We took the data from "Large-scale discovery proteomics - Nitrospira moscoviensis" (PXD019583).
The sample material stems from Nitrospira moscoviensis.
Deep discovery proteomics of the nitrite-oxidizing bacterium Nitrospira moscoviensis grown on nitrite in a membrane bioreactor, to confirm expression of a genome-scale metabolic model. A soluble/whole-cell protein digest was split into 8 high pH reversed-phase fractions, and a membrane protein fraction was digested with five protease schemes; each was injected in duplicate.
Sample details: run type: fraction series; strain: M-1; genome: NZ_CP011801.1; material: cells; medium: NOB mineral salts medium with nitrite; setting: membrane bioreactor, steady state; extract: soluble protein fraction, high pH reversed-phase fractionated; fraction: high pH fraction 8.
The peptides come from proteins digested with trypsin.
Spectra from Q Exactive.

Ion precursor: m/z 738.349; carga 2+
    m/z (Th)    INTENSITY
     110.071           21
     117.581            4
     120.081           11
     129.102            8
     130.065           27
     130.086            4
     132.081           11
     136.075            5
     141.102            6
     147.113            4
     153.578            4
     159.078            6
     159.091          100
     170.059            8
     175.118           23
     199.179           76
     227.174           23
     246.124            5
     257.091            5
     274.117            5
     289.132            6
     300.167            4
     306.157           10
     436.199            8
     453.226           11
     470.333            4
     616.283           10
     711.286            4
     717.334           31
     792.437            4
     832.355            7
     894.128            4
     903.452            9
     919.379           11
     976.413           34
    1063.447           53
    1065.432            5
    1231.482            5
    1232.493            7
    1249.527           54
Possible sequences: {"IIWSGSDTYFMR": "almost certain, 99%"}
Mods: none
Theoretical neutral mass: 1474.6915 Da
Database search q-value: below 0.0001
Protein match: Methyltransferase FkbM domain-containing protein (NITMOv2_3503, A0A0K2GG09)
Stretches of unproven order: G5-S6
Explained peaks: 120.081 is imm(F); 136.075 is imm(Y); 159.091 is imm(W); 175.118 is y1; 199.179 is a2; 227.174 is b2; 246.124 is internal WS-CO; 274.117 is internal WS; 289.132 is y2-NH3; 300.167 is internal IW; 306.157 is y2; 436.199 is y3-NH3; 453.226 is y3; 616.283 is y4; 717.334 is y5; 832.355 is y6; 976.413 is y8; 1063.447 is y9; 1232.493 is y10-NH3; 1249.527 is y10